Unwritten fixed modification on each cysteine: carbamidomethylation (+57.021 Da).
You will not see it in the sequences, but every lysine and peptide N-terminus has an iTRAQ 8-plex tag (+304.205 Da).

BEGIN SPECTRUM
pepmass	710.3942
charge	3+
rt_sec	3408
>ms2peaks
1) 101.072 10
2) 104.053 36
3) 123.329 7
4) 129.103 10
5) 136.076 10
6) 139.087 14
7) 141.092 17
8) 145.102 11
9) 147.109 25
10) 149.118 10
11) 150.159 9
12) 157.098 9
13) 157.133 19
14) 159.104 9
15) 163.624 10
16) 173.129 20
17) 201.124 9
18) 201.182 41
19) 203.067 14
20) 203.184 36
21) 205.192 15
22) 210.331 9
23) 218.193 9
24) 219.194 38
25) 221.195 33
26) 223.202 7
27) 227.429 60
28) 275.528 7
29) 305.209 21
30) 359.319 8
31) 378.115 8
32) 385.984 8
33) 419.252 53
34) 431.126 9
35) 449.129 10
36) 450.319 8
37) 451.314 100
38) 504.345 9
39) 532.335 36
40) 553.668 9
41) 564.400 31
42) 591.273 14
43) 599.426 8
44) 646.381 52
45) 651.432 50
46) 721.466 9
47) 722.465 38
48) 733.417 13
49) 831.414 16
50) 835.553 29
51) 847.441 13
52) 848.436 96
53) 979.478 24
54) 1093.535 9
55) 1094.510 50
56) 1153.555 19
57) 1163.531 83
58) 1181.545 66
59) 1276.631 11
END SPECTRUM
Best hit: NLNSDMDSILASLK [0.99]
Chemical formula: C77[13C]14H157N23[15N]2O30S | Precursor error: -2.4 ppm | Intensity explained: 62% | Bond coverage: 13 of 13 | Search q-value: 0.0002 | Stretches of unproven order: none
Peak annotations: 104.053 is Imm-M; 173.129 is SI-CO internal; 201.124 is SI internal; 203.067 is SD internal; 305.209 is whole tag; 419.252 is b(1); 449.129 is SDMD internal; 451.314 is y(1); 504.345 is a(2); 532.335 is b(2); 564.400 is y(2); 646.381 is b(3); 651.432 is y(3); 722.465 is y(4); 733.417 is b(4); 831.414 is b(5)-NH3; 835.553 is y(5); 847.441 is y(13)-NH3 2+; 848.436 is b(5); 979.478 is b(6); 1094.510 is b(7); 1163.531 is b(8)-H2O; 1181.545 is b(8); 1276.631 is b(9)-H2O

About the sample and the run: Origin (species): Capra hircus. Sample conditions: strain: Anhui white goat; material: ovary; itraq mix: prepubertal and pubertal ovaries. The digestion used trypsin. Instrument of acquisition: Q Exactive HF.